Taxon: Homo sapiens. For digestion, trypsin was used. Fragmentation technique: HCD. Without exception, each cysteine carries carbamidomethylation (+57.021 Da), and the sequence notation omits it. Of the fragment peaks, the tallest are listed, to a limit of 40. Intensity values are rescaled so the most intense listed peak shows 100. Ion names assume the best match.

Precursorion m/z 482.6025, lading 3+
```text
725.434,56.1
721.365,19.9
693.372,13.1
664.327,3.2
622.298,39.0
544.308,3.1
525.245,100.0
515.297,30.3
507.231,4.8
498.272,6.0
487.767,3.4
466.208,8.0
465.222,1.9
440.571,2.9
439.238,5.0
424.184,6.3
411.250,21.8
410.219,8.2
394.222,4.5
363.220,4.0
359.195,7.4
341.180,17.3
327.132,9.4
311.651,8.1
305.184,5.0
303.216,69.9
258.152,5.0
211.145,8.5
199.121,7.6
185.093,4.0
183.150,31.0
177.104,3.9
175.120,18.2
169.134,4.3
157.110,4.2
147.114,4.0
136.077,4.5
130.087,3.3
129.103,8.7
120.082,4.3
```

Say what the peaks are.
175.120,y1
303.216,y2
515.297,y4
258.152,y4^2+
725.434,y6
363.220,y6^2+
199.121,b1
410.219,b3
525.245,b4
622.298,b5
311.651,b5^2+
721.365,b6
157.110,y1-18
498.272,y4-17
507.231,b4-18
693.372,a6
183.150,internal PI-28
211.145,internal PI
327.132,internal PND
424.184,internal PNDP

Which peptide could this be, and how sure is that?
(+42.01)-RPNDPVPIPDKR
Est. probability: 0.99

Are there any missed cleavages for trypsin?
Missed cleavages: 1; C-terminal to K11.